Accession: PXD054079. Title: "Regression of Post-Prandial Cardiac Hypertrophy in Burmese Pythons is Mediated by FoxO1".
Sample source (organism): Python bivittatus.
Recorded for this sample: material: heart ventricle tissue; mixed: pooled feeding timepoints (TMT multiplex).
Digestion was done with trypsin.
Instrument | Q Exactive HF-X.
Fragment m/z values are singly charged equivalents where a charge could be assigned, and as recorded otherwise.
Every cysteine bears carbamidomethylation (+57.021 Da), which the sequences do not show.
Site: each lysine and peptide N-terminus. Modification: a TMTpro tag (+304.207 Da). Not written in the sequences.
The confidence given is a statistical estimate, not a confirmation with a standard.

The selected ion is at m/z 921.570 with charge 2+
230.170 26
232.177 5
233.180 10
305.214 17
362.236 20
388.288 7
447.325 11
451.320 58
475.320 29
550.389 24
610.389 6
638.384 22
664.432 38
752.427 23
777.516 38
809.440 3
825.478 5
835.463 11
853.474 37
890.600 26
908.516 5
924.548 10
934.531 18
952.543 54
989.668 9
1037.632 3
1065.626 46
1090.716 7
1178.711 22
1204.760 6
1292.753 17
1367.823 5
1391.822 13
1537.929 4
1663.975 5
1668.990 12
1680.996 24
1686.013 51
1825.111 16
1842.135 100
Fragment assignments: y1 +K 451.320; y2 +V 550.389; y3 +N 664.432; y4 +L 777.516; y5 +I 890.600; y6 +V 989.668; y7 +T 1090.716; y8 +N 1204.760; y9 +Y 1367.823; b1 +G 362.236; b2 +L 475.320; b3 +Y 638.384; b4 +N 752.427; b5 +T 853.474; b6 +V 952.543; b7 +I 1065.626; b8 +L 1178.711; b9 +N 1292.753; b10 +V 1391.822; b5-H2O 835.463; b6-H2O 934.531; a2 447.325; a3 610.389; a5 825.478; a6 924.548; a7 1037.632; p 1842.135; whole tag 305.214
Top hit: GLYNTVILNVK
Match confidence: very strong, 99%
Alternatives: none found
Formula: C73[13C]14H146N16[15N]4O22
Theoretical neutral mass: 1841.1272 Da
Share of listed intensity explained: 80%
Cleavages seen: 10 of 10
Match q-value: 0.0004
Protein's organism: Python bivittatus
Order not fixed by the main ion series: none